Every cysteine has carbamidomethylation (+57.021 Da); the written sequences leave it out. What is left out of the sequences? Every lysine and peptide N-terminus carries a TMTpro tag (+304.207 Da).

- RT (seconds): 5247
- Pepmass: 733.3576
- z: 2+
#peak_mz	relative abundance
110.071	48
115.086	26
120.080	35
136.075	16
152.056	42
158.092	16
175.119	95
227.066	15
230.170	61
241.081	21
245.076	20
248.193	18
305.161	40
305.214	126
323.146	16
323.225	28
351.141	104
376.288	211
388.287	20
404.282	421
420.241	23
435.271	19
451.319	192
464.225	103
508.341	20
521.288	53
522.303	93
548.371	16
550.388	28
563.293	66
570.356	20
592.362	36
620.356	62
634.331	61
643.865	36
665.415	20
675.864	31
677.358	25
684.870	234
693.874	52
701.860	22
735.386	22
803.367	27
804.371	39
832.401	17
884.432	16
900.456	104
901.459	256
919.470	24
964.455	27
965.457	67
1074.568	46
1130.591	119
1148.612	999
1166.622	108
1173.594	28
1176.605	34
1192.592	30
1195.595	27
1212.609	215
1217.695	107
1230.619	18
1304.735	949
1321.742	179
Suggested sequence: VPS[+79.9663]M[+15.9949]ESLFR
ID confidence: very strong
Modified residues: phosphorylation on S3 and oxidation on M4; Elemental formula: C55[13C]7H102N13[15N]2O21PS; Precursor mass error: -0.1 ppm; Share of listed intensity explained: 19%; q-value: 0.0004; Protein: Golgin subfamily A member 4 (Golga4, Q91VW5); Location: 91-99; Organism: Mus musculus
Peak annotations: 404.282 -> b1; 376.288 -> a1; 305.214 -> intact tag; 175.119 -> y1; 522.303 -> y4; 634.331 -> y5-NH3; 305.161 -> y2-NH3; 120.080 -> imm(F); 964.455 -> y8-H3PO4; 570.356 -> b3-H3PO4; 435.271 -> y3; 158.092 -> y1-NH3

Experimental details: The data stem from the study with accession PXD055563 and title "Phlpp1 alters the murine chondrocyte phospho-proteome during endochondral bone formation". The origin of the sample is Mus musculus. Experimental condition: material: chondrocytes; extract: phosphopeptide enriched (Fe-NTA); fraction: 08. The peptides come from proteins digested with trypsin. The experiment used Orbitrap Fusion Lumos as its mass spectrometer.